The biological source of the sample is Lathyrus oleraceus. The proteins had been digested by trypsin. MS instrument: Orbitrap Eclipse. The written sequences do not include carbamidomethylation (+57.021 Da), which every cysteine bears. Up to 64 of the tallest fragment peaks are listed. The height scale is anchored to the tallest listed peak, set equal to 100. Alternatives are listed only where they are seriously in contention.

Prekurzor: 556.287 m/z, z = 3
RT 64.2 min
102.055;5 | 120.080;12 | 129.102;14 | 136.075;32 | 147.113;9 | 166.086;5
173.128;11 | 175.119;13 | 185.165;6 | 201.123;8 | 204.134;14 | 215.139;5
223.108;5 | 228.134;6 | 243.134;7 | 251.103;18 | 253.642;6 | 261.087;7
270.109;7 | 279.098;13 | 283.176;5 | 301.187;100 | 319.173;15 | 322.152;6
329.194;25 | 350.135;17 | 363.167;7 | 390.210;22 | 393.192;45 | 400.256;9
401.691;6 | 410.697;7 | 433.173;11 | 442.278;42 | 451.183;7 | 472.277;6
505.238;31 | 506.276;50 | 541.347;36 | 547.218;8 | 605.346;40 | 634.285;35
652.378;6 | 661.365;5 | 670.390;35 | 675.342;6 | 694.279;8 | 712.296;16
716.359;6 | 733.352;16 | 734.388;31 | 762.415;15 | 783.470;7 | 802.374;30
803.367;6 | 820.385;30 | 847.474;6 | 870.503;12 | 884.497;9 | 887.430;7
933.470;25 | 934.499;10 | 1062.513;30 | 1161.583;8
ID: KFENDVSLEVIAM[Oxidation]R
Assignment confidence: confident
Molecular formula: C72H119N19O24S; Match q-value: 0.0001; Protein: ATP-dependent zinc metalloprotease FTSH 2 (KIW84_072256, A0A9D4ZU44); Position in protein: 420-433; Neutral mass: 1665.839 Da
Interpreted peaks:
506.276,y4
393.192,y3
442.278,y4-CH4SO
605.346,y5
541.347,y5-CH4SO
670.390,y6-CH4SO
634.285,b5
734.388,y6
1062.513,b9
820.385,b7
802.374,b7-H2O
933.470,b8
329.194,y3-CH4SO
733.352,b6
175.119,y1
120.080,imm F
870.503,y8-CH4SO
934.499,y8
1161.583,b10
783.470,y7-CH4SO
410.697,b7²⁺
322.152,y2
253.642,y4²⁺
847.474,y7
401.691,b7-H2O²⁺
102.055,imm E